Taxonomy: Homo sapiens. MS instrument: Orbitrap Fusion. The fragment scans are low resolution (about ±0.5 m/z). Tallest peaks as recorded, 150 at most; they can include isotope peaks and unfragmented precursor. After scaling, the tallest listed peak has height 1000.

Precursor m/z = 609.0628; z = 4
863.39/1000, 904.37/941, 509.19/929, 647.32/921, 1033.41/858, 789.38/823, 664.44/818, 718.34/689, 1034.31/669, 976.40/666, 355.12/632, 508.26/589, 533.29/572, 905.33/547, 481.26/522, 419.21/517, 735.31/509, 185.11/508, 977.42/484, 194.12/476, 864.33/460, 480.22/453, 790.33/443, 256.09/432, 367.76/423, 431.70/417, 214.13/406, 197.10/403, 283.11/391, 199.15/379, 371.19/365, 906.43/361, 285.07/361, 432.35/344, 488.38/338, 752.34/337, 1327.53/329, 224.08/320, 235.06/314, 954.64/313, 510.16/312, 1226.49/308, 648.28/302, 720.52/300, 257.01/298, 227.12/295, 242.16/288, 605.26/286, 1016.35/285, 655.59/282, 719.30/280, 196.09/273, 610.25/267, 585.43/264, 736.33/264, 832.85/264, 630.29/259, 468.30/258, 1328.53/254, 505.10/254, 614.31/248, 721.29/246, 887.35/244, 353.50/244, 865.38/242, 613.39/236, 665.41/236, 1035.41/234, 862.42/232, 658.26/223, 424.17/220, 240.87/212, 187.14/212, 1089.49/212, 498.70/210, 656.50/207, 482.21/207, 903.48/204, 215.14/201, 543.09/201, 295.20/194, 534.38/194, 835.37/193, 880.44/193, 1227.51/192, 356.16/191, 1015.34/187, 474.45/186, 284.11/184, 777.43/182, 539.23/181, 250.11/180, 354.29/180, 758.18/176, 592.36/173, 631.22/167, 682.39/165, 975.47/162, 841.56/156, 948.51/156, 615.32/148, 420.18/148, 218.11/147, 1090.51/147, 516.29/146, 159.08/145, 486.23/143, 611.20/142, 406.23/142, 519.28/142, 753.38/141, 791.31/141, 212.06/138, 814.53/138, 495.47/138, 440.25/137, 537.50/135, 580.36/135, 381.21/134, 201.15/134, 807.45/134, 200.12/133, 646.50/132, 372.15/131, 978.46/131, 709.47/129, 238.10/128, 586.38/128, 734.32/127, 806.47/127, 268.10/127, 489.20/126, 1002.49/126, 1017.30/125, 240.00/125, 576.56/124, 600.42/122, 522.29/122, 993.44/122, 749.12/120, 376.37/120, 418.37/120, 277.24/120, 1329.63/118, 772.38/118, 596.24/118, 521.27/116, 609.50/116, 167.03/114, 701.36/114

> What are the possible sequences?
QLFHPEQLITGK(+8)EDAANNYAR(+10) - 99%

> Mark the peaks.
185.11 (y1), 256.09 (y2), 419.21 (y3), 533.29 (y4), 647.32 (y5), 718.34 (y6), 789.38 (y7), 904.37 (y8), 1033.41 (y9), 585.43 (y10^2), 1226.49 (y11), 1327.53 (y12), 664.44 (y12^2), 777.43 (y14^2), 841.56 (y15^2), 954.64 (y17^2), 242.16 (b2), 752.34 (b6), 880.44 (b7), 993.44 (b8), 238.10 (y2-H2O), 630.29 (y5-NH3), 772.38 (y7-NH3), 887.35 (y8-NH3), 224.08 (b2-H2O), 371.19 (b3-H2O), 508.26 (b4-H2O), 734.32 (b6-H2O), 862.42 (b7-H2O), 975.47 (b8-H2O), 214.13 (a2), 1089.49 (b19^2 or b9-NH3), 420.18 (y3 iso1), 534.38 (y4 iso1), 648.28 (y5 iso1), 719.30 (y6 iso1), 753.38 (b6 iso1), 790.33 (y7 iso1), 905.33 (y8 iso1), 1034.31 (y9 iso1), 1227.51 (y11 iso1), 1328.53 (y12 iso1)

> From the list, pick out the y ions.
y1, y2, y3, y4, y5, y6, y7, y8, y9, y10, y11, y12, y14, y15 and y17.

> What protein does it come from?
Tubulin alpha-1A chain (TUBA1A, Q71U36), residues 85 to 105 (shared; other genes: 6).

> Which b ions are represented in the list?
b2, b6, b7 and b8.